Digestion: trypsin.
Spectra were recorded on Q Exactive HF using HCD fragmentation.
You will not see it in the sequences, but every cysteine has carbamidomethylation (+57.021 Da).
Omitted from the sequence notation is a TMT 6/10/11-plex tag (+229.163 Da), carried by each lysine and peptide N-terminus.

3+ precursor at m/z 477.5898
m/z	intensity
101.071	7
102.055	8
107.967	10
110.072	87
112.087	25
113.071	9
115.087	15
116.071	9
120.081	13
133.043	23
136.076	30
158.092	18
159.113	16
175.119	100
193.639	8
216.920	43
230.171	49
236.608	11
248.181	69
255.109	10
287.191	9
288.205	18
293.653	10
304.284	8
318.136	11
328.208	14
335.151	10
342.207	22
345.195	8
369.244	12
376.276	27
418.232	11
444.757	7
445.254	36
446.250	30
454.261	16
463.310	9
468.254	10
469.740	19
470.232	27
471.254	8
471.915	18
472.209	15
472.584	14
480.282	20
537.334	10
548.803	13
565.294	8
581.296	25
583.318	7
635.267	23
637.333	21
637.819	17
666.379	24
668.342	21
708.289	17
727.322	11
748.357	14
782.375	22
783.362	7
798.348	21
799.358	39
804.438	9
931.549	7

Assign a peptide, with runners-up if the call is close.
1. RPAEIYHCR - 99%

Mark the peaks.
175.119 [y1+ +R], 335.151 [y2+ +C], 472.209 [y3+ +H], 236.608 [y3++], 635.267 [y4+ +Y], 318.136 [y4++], 748.357 [y5+ +I], 193.639 [b1++ +R], 342.207 [b4++ +PAE], 480.282 [b6++ +IY], 548.803 [b7++ +H], 158.092 [y1-NH3+], 537.334 [b3-NH3+], 666.379 [b4-NH3+], 471.915 [p-NH3+++], 102.055 [immonium E], 110.072 [immonium H], 112.087 [immonium R-NH3], 133.043 [immonium C(cam)], 136.076 [immonium Y], 230.171 [whole tag]

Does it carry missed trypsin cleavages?
No site was missed.

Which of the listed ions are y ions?
y1, y2, y3, y4 and y5.

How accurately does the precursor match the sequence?
Using the theoretical m/z of 477.5890, one obtains an error of +1.7 ppm.

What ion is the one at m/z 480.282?
The signal at m/z 480.282 corresponds to b6++, namely the first 6 residues (RPAEIY), charge 2+.